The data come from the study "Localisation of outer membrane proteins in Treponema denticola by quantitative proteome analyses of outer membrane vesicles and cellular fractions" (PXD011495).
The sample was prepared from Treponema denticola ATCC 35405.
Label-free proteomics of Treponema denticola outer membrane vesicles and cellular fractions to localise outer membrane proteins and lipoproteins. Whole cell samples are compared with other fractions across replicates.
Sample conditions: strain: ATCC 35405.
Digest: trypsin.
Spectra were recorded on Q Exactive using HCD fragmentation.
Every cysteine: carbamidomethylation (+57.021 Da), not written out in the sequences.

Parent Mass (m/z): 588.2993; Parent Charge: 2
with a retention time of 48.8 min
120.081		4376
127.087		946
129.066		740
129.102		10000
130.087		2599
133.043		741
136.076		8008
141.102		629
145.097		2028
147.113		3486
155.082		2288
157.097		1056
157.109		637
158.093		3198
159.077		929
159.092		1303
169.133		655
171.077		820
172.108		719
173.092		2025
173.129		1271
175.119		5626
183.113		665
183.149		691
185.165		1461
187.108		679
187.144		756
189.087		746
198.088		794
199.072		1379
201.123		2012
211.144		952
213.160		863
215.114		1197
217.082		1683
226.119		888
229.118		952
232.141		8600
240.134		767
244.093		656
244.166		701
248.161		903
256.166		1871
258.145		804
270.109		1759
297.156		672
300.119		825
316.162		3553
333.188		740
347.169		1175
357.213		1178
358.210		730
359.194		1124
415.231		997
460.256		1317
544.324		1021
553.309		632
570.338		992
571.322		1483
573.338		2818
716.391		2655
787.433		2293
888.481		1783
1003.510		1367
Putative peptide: ATDTAE(me)ILDGR, weak, 60%; alternatively ATDTAE(me)IIDGR, very weak, 30%
Mass alone cannot separate the I and L versions.
Precursor neutral mass: 1174.584 Da
Fragment matches for the first candidate: 175.12 y1 +R, 232.14 y2 +G, 347.17 y3 +D, 460.26 y4 +L, 573.34 y5 +I, 716.39 y6 +E(me), 787.43 y7 +A, 888.48 y8 +T, 1003.51 y9 +D, 173.09 b2 +AT, 157.11 y1-H2O, 158.09 y1-NH3, 215.11 y2-NH3, 155.08 b2-H2O, 270.11 b3-H2O, 145.10 a2